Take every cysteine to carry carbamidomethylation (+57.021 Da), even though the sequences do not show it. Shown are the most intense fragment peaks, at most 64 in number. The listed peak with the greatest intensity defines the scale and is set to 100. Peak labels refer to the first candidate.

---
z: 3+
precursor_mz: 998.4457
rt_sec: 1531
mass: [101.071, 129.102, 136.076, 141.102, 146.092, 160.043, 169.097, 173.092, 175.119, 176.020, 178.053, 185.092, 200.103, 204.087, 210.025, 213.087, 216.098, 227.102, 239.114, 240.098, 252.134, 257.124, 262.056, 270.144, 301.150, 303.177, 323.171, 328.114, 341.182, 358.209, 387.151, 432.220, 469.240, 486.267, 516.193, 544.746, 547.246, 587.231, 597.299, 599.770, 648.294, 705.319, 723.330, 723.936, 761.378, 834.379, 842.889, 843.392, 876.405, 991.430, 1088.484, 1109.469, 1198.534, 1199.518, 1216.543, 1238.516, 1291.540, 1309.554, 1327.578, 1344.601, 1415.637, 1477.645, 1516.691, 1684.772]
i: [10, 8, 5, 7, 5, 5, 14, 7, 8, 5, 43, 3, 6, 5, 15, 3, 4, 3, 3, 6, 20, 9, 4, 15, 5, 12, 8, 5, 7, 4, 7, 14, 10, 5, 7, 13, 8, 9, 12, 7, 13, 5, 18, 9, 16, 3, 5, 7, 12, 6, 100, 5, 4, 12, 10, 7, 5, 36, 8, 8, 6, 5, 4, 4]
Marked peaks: 175.119 = y1 | 303.177 = y2 | 432.220 = y3 | 547.246 = y4 | 648.294 = y5 | 761.378 = y6 | 876.405 = y7 | 991.430 = y8 | 1088.484 = y9 | 544.746 = y9++ | 1216.543 = y10 | 1344.601 = y11 | 1415.637 = y12 | 1516.691 = y13 | 1684.772 = y15 | 842.889 = y15++ | 723.330 = b6 | 1109.469 = b10 | 1238.516 = b11 | 1309.554 = b12 | 1477.645 = b14 | 1198.534 = y10-H2O | 1199.518 = y10-NH3 | 599.770 = y10-H2O++ | 1327.578 = y11-NH3 | 834.379 = y15-NH3++ | 705.319 = b6-H2O | 1291.540 = b12-H2O | 141.102 = internal AP-CO | 169.097 = internal AP | 173.092 = internal AT | 185.092 = internal PS | 200.103 = internal AQ | 213.087 = internal PD | 216.098 = internal SQ | 227.102 = internal EP | 252.134 = internal PAT-H2O | 257.124 = internal QQ | 270.144 = internal PAT | 301.150 = internal TAQ | 328.114 = internal PDD | 341.182 = internal APAT | 387.151 = internal PSSD | 469.240 = internal PATAQ | 516.193 = internal PSSDE | 587.231 = internal PSSDEA | 597.299 = internal PATAQQ | 101.071 = immonium Q | 136.076 = immonium Y | 843.392 = y15++ isotope
Peptide call: KYSQSEPSSDEAPATAQQPDDLTDEQR
Match confidence: 99%
Also possible: -
Mods: none; Theoretical neutral mass: 2992.3170 Da; Precursor error: -0.6 ppm; Intensity explained: 81%; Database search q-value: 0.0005

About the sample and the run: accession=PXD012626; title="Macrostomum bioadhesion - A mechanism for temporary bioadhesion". This one is from Macrostomum lignano. Experimental condition: strain: DV1; material: adhesive footprints. Peptides were generated by digestion with trypsin. Instrument: Q Exactive (fragmentation by HCD).